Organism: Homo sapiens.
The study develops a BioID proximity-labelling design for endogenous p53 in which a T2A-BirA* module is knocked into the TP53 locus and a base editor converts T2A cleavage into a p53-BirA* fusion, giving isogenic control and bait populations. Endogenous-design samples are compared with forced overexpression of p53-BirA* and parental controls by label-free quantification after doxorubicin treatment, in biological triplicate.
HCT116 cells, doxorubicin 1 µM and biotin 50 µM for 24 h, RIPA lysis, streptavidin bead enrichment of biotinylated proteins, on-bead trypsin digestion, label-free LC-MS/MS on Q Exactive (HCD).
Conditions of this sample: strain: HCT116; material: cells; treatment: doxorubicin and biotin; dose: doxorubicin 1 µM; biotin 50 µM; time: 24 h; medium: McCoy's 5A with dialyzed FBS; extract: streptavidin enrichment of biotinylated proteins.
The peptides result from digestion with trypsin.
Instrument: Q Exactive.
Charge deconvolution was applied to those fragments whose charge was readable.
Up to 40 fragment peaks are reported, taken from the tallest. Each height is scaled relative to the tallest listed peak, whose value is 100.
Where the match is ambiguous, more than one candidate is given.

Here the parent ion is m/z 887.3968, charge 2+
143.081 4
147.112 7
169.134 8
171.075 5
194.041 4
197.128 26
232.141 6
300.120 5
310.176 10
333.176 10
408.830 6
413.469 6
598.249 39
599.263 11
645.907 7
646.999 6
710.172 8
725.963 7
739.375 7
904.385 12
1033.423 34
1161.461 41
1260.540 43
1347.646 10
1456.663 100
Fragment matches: 232.14: y_2 +GR, 904.39: y_9, 1033.42: y_10 +E, 1161.46: y_11 +Q, 1260.54: y_12 +V, 1456.66: y_14 +PV, 171.08: b_2-H2O, 300.12: b_3-H2O, 169.13: int(PV-CO), 197.13: int(PV)
Shortlist:
1. STEPVVQENGDEAGEGR 0.90
PTMs: none
Monoisotopic mass: 1772.7813 Da
Organism: Homo sapiens
Measured neutral mass: 1772.779 Da